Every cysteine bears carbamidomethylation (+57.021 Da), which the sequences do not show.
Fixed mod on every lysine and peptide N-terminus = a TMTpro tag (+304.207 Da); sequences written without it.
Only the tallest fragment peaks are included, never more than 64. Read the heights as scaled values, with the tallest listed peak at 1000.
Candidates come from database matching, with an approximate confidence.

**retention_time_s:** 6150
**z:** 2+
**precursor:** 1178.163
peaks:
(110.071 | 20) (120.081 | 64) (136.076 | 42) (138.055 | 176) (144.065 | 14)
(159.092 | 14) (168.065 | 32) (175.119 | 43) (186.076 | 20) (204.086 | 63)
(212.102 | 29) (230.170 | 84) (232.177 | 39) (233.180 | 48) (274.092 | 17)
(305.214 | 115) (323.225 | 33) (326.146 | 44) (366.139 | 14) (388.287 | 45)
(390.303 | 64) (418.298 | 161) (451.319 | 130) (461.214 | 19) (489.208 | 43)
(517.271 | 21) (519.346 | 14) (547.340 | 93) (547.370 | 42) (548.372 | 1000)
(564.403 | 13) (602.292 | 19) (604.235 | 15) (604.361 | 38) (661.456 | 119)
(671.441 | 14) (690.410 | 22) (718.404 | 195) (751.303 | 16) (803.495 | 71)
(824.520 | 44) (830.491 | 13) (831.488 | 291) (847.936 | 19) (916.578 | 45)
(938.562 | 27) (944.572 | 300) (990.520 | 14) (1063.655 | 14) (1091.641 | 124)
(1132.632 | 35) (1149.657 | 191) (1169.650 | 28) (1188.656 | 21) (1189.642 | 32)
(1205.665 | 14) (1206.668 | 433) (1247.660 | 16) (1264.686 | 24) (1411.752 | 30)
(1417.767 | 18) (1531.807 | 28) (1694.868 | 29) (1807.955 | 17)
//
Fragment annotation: 120.081 = imm F | 136.076 = imm Y | 212.102 = PN internal | 305.214 = tag ion | 326.146 = PNN internal | 390.303 = a1 | 418.298 = b1 | 451.319 = y1 | 489.208 = PNNY internal | 519.346 = a2 | 547.340 = b2 | 548.372 = y2 | 602.292 = PNNYL internal | 604.361 = b3 | 661.456 = y3 | 690.410 = a4 | 718.404 = b4 | 803.495 = a5 | 824.520 = y4 | 831.488 = b5 | 916.578 = a6 | 938.562 = y5 | 944.572 = b6 | 1091.641 = b7 | 1132.632 = y7-NH3 | 1149.657 = y7 | 1169.650 = parent-NH3^2 | 1188.656 = b8-H2O | 1189.642 = b8-NH3 | 1206.668 = b8 | 1247.660 = y8-NH3 | 1264.686 = y8 | 1411.752 = y9 | 1417.767 = b10 | 1531.807 = b11 | 1694.868 = b12 | 1807.955 = b13
Possible identities:
1. IEGNLIFDPNNYLPK (prob. 0.99)
Chemical formula: C97[13C]14H173N21[15N]4O30 | Calculated monoisotopic mass: 2354.3131 Da | Intensity explained: 82% | Stretches of unproven order: P9-N10

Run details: Sample source (organism): Homo sapiens. The digestion used trypsin. Spectra were acquired by HCD fragmentation; the instrument was Orbitrap Exploris 480.